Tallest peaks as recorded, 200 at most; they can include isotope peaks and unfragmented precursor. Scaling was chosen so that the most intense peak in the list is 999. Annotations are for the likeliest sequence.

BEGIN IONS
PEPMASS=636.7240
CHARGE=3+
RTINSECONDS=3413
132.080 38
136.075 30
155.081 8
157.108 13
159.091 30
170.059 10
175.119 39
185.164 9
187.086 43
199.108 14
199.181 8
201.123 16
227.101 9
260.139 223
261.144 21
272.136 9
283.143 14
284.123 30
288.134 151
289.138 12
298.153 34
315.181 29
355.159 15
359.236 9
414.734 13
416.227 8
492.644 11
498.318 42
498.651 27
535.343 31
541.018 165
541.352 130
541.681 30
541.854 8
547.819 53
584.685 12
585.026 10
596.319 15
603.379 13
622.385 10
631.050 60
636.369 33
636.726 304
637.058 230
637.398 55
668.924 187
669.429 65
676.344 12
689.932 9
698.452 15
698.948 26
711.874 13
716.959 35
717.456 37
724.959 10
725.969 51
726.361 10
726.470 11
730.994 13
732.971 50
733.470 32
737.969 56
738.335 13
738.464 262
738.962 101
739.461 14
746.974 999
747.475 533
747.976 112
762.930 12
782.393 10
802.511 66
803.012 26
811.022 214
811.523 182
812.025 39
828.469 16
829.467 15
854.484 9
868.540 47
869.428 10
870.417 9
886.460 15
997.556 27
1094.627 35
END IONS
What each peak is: y13²⁺ 746.974, y13²⁺ iso1 747.475, prec³⁺ 636.726, y13-NH3²⁺ 738.464, prec³⁺ iso1 637.058, a2 260.139, y14²⁺ 811.022, y14²⁺ iso1 811.523, y14³⁺ 541.018, b2 288.134, y14³⁺ iso1 541.352, y13²⁺ iso2 747.976, y13-NH3²⁺ iso1 738.962, y14-NH3²⁺ 802.511, prec-NH3³⁺ 631.050, y13-H2O²⁺ 737.969, prec³⁺ iso2 637.398, y13³⁺ 498.318, y1 175.119, y14²⁺ iso2 812.025, imm W 159.091, y14³⁺ iso2 541.681, int WK 315.181, y13³⁺ iso1 498.651, y14-NH3²⁺ iso1 803.012, a2 iso1 261.144, b5-H2O 596.319, y12²⁺ 698.452, y13-NH3²⁺ iso2 739.461, int PT 199.108, y1-H2O 157.108, b2 iso1 289.138, y12-NH3²⁺ 689.932, b3 416.227
Match: TWKPTLVILRINRAAR [0.90]
Modified residues: none
Monoisotopic mass: 1907.1581 Da
Backbone bonds with an ion: 4 of 15
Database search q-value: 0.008

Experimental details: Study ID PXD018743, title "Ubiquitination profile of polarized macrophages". Biological source: Mus musculus. The sample: material: macrophages; treatment: lipopolysaccharide; extract: K-ε-GG ubiquitin remnant peptide enrichment. enzyme=trypsin. Recorded with HCD fragmentation (instrument: Q Exactive).